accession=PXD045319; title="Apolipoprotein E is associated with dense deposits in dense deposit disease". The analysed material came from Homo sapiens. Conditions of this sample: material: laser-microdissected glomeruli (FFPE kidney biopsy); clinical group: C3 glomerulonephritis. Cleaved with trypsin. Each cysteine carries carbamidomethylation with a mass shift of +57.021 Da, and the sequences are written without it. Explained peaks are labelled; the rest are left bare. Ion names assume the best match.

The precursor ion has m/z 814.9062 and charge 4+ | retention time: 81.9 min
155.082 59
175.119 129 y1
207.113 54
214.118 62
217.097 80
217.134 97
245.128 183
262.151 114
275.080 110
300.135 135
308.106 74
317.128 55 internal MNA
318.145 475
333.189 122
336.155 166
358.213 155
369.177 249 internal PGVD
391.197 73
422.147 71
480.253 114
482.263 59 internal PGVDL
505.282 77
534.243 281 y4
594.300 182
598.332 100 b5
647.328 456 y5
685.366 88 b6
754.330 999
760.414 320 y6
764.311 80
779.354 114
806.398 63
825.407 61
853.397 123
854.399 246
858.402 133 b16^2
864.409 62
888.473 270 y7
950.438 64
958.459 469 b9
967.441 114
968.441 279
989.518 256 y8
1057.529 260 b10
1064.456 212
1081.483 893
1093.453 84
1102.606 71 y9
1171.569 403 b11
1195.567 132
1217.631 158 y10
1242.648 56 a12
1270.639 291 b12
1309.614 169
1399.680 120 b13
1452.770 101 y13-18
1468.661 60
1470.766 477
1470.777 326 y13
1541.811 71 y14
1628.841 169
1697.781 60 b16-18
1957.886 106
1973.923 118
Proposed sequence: DLRNVSTGDVNVEMNAAPGVDLTQLLNNMR (firm)
Modified residues: none; Molecular formula: C134H226N42O48S2; Calculated mass: 3255.5976 Da; Precursor mass error: -0.6 ppm; Matched intensity: 40%; Backbone bonds with an ion: 17 of 29; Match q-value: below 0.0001; Protein: Keratin, type I cytoskeletal 10 (KRT10, P13645); Residues: 293-322; Species: Homo sapiens; Neutral mass: 3255.596 Da
Probable second peptide in the scan: FSTMPFLFCNINNVCNFASR (3+), giving y2 262.15, y3 333.19, b3 336.16, y4 480.25, y5 594.30, y6 754.33, y7 853.40, y8 967.44, y9 1081.48